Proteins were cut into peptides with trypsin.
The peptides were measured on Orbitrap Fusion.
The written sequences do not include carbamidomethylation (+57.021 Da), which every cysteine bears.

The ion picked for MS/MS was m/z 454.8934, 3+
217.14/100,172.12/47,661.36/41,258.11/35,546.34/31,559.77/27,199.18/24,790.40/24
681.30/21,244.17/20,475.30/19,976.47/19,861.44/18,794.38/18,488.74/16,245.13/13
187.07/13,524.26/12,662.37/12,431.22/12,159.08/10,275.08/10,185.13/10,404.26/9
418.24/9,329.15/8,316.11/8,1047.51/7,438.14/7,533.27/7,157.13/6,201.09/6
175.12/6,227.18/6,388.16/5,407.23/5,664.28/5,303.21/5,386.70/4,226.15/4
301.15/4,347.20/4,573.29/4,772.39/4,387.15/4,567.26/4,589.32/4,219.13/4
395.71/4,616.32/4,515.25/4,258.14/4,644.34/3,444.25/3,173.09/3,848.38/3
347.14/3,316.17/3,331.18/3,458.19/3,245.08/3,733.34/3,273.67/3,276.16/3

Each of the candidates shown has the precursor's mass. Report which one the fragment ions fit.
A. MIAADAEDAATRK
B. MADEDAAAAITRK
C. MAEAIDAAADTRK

A

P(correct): 99%
Peaks accounted for: 303.21 is y2+; 404.26 is y3+; 475.30 is y4+; 546.34 is y5+; 273.67 is y5++; 661.36 is y6+; 331.18 is y6++; 790.40 is y7+; 395.71 is y7++; 861.44 is y8+; 431.22 is y8++; 976.47 is y9+; 488.74 is y9++; 1047.51 is y10+; 524.26 is y10++; 559.77 is y11++; 616.32 is y12++; 245.13 is b2+; 316.17 is b3+; 644.34 is y6-NH3+; 772.39 is y7-H2O+; 386.70 is y7-H2O++; 515.25 is y10-H2O++; 217.14 is a2+; 157.13 is IA-CO internal; 159.08 is AD-CO internal; 173.09 is AT internal; 185.13 is IA internal; 187.07 is AD internal; 201.09 is AE internal; 245.08 is ED internal; 258.11 is AAD internal; 316.11 is DAE internal; 329.15 is AADA internal; 387.15 is ADAE internal